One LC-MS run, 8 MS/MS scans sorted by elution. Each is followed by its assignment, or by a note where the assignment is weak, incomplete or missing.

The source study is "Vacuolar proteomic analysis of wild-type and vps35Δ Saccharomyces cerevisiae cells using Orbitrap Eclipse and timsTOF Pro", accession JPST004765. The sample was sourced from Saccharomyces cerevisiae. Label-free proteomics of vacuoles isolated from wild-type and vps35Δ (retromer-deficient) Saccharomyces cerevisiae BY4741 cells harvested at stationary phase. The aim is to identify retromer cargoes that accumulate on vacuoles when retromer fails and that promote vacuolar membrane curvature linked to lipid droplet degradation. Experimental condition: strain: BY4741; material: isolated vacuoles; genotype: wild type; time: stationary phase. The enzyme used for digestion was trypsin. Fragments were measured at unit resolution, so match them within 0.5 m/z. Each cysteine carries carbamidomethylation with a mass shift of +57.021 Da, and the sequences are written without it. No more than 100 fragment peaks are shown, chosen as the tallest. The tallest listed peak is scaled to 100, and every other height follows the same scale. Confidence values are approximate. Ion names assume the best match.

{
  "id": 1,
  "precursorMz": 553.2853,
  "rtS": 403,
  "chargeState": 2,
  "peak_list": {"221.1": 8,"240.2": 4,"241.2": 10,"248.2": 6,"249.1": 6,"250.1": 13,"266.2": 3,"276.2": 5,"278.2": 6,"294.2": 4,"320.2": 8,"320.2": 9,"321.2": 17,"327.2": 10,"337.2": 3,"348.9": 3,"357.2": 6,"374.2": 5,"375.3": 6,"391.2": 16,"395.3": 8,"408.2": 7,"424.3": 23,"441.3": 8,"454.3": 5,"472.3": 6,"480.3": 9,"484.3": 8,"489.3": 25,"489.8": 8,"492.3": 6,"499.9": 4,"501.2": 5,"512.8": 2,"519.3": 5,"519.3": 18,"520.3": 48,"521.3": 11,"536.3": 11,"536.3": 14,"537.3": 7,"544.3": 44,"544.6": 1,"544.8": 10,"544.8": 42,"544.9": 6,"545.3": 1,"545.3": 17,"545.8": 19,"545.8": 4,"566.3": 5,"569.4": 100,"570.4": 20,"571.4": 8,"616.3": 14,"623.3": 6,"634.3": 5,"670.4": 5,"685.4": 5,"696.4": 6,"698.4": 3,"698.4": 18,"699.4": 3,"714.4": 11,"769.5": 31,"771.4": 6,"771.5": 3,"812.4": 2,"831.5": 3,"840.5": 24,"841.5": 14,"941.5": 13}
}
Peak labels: 248.2 = b2-H2O+, 249.1 = b2-NH3+, 266.2 = b2+, 276.2 = y2+, 320.2 = b3-NH3+, 337.2 = b3+, 375.3 = y3+, 391.2 = b4-NH3+, 408.2 = b4+, 454.3 = y4-H2O+, 472.3 = y4+, 480.3 = b9++ or y9-H2O++, 489.3 = y9++, 519.3 = b5-H2O+, 520.3 = b5-NH3+, 521.3 = b5-NH3+ iso1, 544.3 = p-H2O++, 569.4 = y5+, 570.4 = y5+ iso1, 616.3 = b6-H2O+, 634.3 = b6+, 698.4 = y6+, 699.4 = y6+ iso1, 714.4 = b7-NH3+, 769.5 = y7+, 812.4 = b8-H2O+, 840.5 = y8+, 841.5 = y8+ iso1, 941.5 = b9-H2O+
Sequence: QHAAEPPVEK [0.99]

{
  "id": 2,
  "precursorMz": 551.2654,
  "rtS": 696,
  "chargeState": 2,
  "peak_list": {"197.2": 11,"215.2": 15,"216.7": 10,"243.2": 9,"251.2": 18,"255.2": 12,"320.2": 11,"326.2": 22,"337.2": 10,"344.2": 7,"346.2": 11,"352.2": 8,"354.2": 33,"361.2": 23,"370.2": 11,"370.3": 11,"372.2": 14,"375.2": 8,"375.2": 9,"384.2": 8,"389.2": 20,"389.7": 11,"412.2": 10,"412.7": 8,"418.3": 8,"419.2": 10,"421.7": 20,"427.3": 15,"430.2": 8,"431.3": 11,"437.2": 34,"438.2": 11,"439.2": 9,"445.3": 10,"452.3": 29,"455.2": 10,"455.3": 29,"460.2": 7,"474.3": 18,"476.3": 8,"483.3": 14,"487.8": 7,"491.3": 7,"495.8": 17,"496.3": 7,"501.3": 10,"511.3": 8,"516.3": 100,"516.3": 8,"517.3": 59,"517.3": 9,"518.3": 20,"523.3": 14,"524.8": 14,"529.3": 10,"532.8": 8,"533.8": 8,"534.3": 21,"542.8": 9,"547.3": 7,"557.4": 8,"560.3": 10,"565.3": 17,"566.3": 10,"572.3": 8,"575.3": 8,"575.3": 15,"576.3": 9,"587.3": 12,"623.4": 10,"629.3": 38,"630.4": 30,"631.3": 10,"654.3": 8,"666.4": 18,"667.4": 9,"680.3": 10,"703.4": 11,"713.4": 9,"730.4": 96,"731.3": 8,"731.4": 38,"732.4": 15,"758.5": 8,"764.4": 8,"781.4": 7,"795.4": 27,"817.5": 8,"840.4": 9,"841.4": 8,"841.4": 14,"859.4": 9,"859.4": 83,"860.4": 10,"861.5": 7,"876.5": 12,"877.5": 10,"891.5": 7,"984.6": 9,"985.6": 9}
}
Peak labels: 215.2 = a2+, 243.2 = b2+, 255.2 = y2+, 344.2 = a3+, 354.2 = b3-H2O+, 372.2 = b3+, 455.3 = b4-H2O+, 516.3 = y4+, 629.3 = y5+, 730.4 = y6+, 731.3 = y6+ iso1, 859.4 = y7+, 860.4 = y7+ iso1
Sequence: ELETIM[Oxidation]NVH [0.98]

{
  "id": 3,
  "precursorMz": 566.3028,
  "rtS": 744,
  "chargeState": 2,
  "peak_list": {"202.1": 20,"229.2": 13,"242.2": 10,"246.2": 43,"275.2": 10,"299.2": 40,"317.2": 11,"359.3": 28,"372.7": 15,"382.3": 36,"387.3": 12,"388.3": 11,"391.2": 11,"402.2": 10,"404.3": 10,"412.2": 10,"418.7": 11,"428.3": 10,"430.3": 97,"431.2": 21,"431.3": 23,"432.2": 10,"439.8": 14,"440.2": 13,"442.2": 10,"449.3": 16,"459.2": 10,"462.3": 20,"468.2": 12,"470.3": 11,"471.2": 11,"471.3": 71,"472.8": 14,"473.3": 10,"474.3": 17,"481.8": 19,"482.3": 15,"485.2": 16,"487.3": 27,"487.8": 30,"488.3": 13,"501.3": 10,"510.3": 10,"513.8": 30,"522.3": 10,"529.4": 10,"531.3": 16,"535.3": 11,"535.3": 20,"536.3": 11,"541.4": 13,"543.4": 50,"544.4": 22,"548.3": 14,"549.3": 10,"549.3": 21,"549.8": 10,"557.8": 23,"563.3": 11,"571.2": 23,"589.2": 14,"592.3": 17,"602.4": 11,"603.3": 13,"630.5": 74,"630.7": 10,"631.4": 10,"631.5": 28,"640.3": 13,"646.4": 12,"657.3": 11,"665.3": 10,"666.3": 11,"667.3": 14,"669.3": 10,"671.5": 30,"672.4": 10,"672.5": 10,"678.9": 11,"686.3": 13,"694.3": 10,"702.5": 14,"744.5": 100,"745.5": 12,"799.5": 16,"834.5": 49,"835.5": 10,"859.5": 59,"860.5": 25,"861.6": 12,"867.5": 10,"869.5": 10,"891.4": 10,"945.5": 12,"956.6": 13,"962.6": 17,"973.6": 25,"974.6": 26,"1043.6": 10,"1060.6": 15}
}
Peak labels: 229.2 = y2-NH3+, 246.2 = y2+, 359.3 = y3+, 430.3 = y4+, 431.2 = y4+ iso1, 485.2 = b5-NH3+, 543.4 = y5+, 544.4 = y5+ iso1, 571.2 = b6-H2O+, 589.2 = b6+, 630.5 = y6+, 744.5 = y7+, 745.5 = y7+ iso1, 859.5 = y8+, 860.5 = y8+ iso1, 956.6 = y9-NH3+, 973.6 = y9+, 1043.6 = y10-NH3+, 1060.6 = y10+
Sequence: ASNDNSIALVK [0.99]

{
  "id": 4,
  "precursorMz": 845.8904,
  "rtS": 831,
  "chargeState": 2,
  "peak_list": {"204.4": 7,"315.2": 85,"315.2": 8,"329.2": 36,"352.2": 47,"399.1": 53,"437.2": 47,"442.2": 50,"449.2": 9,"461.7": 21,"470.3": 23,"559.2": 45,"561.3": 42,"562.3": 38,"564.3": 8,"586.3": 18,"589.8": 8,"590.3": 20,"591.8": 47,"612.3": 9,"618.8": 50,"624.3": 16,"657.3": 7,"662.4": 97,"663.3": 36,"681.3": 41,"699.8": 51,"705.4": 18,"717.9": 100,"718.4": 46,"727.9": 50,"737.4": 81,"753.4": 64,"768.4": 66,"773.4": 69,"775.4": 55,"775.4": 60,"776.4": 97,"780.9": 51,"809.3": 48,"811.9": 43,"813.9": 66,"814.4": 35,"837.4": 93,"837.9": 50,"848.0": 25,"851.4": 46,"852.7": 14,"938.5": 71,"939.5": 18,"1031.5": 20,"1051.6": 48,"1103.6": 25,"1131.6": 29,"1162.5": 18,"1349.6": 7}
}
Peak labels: 204.4 = y2+, 315.2 = b3-H2O+ or y3-NH3+, 449.2 = a5+, 561.3 = y5+, 612.3 = a6+, 662.4 = y6+, 663.3 = y6+ iso1, 753.4 = b7+, 775.4 = y7+, 938.5 = y8+, 939.5 = y8+ iso1, 1051.6 = y9+
Sequence: AM[Oxidation]NGSYLYITNDQGK [0.75]

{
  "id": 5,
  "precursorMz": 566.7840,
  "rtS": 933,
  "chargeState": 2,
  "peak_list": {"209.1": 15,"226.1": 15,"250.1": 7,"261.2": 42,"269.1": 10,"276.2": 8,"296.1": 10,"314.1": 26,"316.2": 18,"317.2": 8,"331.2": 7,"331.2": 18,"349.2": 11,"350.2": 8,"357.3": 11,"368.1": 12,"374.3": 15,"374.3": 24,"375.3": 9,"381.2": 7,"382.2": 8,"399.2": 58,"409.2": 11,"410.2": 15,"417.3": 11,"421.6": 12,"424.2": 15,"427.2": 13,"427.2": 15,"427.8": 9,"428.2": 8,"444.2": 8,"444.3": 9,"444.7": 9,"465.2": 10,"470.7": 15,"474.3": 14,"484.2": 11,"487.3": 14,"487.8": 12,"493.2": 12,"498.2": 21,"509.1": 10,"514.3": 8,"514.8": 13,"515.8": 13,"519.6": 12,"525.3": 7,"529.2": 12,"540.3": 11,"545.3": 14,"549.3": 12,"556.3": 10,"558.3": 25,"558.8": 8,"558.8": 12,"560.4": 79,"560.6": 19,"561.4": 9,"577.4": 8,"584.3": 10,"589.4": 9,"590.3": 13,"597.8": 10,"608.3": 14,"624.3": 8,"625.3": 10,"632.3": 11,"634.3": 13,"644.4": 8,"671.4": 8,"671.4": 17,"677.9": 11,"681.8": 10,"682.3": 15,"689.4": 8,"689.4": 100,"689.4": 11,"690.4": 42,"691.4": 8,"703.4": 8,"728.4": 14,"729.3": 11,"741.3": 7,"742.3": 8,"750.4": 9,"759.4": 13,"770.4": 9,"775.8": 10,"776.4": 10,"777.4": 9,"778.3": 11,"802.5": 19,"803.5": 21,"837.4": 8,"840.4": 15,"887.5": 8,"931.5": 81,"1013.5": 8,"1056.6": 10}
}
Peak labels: 261.2 = y2+, 314.1 = b3-NH3+, 331.2 = b3+, 357.3 = y3-NH3+, 374.3 = y3+, 427.2 = b4-NH3+, 444.3 = b4+, 514.3 = y8-H2O++, 556.3 = b5-NH3+, 560.4 = y4+, 671.4 = y5-H2O+, 689.4 = y5+, 741.3 = b6-H2O+, 742.3 = b6-NH3+, 759.4 = b6+, 802.5 = y6+, 931.5 = y7+
Sequence: SNELEWINK [0.99]

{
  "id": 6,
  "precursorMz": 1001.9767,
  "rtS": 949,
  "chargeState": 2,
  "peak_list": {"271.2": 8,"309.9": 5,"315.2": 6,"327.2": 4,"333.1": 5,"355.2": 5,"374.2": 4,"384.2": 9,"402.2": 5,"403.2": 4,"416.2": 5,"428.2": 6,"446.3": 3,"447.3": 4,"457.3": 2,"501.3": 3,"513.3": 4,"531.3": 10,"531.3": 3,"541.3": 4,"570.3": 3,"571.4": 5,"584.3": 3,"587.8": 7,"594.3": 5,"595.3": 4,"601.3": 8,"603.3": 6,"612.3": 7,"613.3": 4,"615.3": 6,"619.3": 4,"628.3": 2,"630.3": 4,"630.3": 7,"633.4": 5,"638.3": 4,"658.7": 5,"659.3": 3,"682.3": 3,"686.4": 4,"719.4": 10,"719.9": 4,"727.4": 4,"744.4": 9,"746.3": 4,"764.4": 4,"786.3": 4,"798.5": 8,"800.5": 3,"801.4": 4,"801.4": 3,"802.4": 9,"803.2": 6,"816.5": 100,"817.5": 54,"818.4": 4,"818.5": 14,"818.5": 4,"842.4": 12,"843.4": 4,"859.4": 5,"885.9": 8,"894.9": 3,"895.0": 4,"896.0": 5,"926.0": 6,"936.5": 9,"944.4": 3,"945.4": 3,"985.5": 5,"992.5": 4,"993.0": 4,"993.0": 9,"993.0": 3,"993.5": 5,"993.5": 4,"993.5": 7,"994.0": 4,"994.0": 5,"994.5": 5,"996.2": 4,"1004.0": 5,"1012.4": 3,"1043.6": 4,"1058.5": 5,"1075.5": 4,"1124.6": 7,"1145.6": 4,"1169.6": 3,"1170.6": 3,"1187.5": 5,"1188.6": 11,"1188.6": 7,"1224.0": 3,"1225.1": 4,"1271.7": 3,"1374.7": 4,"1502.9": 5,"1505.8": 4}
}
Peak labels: 374.2 = a4+, 384.2 = b4-H2O+, 402.2 = b4+, 446.3 = y4+, 501.3 = b5+, 612.3 = b6-H2O+, 613.3 = b6-H2O+ iso1, 615.3 = y6-NH3+, 630.3 = b6+, 719.4 = y7+, 727.4 = b7-NH3+, 744.4 = b7+, 798.5 = y8-H2O+, 816.5 = y8+, 817.5 = y8+ iso1, 842.4 = b8-NH3+, 843.4 = b8-NH3+ iso1, 859.4 = b8+, 993.0 = p-H2O++, 1043.6 = y10+, 1169.6 = b11-H2O+, 1170.6 = b11-NH3+, 1187.5 = b11+, 1502.9 = y14+
Sequence: GGTWVENDTNIPSGESLAR [0.99]

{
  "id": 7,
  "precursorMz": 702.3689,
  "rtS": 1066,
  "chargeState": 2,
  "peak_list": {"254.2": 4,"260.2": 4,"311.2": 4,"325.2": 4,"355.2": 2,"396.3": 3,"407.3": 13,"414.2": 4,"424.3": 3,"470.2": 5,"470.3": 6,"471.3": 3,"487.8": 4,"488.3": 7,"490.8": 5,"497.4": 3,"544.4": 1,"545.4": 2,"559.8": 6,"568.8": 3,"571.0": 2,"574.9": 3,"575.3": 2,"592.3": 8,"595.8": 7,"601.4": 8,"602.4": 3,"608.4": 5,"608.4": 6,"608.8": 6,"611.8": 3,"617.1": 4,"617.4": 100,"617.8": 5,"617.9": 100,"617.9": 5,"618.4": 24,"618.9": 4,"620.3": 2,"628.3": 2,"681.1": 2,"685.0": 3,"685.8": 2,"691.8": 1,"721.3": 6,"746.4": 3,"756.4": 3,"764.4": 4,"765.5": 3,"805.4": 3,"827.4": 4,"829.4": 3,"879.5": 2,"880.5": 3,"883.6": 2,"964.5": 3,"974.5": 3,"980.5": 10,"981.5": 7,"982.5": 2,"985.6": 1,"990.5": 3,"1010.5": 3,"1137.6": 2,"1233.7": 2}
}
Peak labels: 260.2 = y2+, 325.2 = b4+, 396.3 = a5+, 407.3 = y3+, 424.3 = b5+, 497.4 = a6+, 544.4 = y4+, 568.8 = y10++, 601.4 = y5+, 602.4 = y5+ iso1, 617.4 = y11++, 746.4 = y6-H2O+, 764.4 = y6+, 765.5 = y6+ iso1, 879.5 = y7+, 980.5 = y8+, 981.5 = y8+ iso1, 1233.7 = y11+
Sequence: GIPGVTDYGHFLK [0.99]

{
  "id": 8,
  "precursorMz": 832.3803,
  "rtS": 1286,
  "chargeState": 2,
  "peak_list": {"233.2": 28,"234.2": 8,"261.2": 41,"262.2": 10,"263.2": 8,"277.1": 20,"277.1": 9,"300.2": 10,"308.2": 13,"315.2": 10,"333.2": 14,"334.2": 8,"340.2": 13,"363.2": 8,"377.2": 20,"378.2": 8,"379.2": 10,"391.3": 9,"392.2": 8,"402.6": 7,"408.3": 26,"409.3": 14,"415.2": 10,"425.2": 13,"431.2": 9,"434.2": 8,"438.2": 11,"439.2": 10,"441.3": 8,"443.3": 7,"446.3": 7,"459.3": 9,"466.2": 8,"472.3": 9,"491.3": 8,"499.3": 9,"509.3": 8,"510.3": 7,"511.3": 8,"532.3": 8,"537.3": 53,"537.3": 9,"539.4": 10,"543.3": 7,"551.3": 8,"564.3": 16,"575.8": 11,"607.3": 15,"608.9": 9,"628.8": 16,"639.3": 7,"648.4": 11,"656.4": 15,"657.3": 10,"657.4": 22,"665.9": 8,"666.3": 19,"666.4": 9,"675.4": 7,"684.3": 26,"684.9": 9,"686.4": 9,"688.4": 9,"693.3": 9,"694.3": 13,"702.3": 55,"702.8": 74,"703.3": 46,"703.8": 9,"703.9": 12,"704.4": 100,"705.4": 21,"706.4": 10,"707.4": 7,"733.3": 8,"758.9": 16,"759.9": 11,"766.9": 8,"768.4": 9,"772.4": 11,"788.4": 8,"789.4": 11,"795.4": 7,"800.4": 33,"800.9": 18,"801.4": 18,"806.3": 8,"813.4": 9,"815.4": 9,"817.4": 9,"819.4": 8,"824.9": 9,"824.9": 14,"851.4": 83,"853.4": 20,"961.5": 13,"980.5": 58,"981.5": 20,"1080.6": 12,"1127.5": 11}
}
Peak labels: 233.2 = a2+, 261.2 = b2+, 377.2 = y3+, 408.3 = b3+, 509.3 = a4+, 537.3 = b4+, 564.3 = y9++, 607.3 = y5+, 628.8 = y10++, 656.4 = a5+, 666.3 = b5-H2O+, 684.3 = b5+, 686.4 = y6-H2O+, 702.3 = y11++, 704.4 = y6+, 705.4 = y6+ iso1, 758.9 = y12++, 795.4 = b6-H2O+, 813.4 = b6+, 851.4 = y7+, 980.5 = y8+, 981.5 = y8+ iso1, 1127.5 = y9+
Sequence: FLFEFEM[Oxidation]PTETEK [0.99]